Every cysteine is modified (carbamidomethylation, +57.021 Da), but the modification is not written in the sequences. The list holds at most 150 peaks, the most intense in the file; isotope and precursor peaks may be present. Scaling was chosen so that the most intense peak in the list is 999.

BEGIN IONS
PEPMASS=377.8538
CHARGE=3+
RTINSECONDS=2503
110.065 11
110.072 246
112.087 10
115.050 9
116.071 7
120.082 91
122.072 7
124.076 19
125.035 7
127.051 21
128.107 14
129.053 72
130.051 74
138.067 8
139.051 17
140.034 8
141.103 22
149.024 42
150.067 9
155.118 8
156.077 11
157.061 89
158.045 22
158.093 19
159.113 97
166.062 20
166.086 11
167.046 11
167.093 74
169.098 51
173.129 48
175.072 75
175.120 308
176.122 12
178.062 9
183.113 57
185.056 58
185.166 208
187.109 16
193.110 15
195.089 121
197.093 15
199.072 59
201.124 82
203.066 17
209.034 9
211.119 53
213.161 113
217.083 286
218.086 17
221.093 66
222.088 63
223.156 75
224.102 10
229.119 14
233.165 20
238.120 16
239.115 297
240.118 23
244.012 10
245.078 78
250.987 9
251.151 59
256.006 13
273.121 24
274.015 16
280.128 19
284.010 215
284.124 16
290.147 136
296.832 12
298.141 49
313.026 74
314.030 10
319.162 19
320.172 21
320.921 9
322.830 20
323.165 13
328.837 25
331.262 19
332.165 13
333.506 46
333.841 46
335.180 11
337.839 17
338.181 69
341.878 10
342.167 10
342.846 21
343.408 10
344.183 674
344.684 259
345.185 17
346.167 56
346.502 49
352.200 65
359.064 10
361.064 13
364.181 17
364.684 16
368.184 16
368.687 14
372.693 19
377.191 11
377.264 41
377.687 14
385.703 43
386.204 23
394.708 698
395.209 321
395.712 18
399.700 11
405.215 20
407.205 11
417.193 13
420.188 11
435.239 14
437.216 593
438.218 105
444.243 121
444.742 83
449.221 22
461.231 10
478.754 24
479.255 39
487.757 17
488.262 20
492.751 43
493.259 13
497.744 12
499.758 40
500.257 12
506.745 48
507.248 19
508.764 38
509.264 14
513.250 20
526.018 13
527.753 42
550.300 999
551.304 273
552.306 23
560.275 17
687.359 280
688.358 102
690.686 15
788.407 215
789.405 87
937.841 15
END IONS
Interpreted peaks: y1 +R (175.120), y2 +D (290.147), y3 +F (437.216), y4 +L (550.300), y5 +H (687.359), y5++ (344.183), y6 +T (788.407), y6++ (394.708), y7++ +V (444.243), y8++ +S (487.757), b1 +[Acetyl]-D (158.045), b2 +S (245.078), y1-NH3 (158.093), y2-NH3 (273.121), y3-NH3 (420.188), y5-H2O++ (335.180), y6-H2O++ (385.703), y7-H2O++ (435.239), y8-H2O++ (478.754), a1 (130.051), a2 (217.083), int SV-CO (159.113), int SV-H2O (169.098), int VT-CO (173.129), int VT-H2O (183.113), int SV (187.109), int VT (201.124), int TH-CO (211.119), int HL-CO (223.156), int TH (239.115), int HL (251.151), int VTH-H2O (320.172), int VTH (338.181), int THL (352.200), int HLFD (513.250), imm. H (110.072), imm. R-NH3 (112.087), imm. F (120.082), y1 M+1 (176.122), a2 M+1 (218.086), int TH M+1 (240.118), y5++ M+1 (344.684), y5++ M+2 (345.185), y6-H2O++ M+1 (386.204), y6++ M+1 (395.209), y6++ M+2 (395.712), y3 M+1 (438.218), y7++ M+1 (444.742), y8++ M+1 (488.262), y4 M+1 (551.304), y4 M+2 (552.306), y5 M+1 (688.358), y6 M+1 (789.405)
Best hit: [Acetyl]-DSVTHLFDR (prob. 0.99)
Calculated mass: 1130.5356 Da
Precursor error: +3.5 ppm
Bond coverage: 8 of 8
Protein match: Synaptic vesicle membrane protein VAT-1 homolog-like (VAT1L, Q9HCJ6)
Residues: 223-231
Protein's organism: Homo sapiens
Measured neutral mass: 1130.540 Da
Residues whose order the peaks leave open: none

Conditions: The sample originates from Homo sapiens. The proteins had been digested by trypsin. Frag. method: HCD.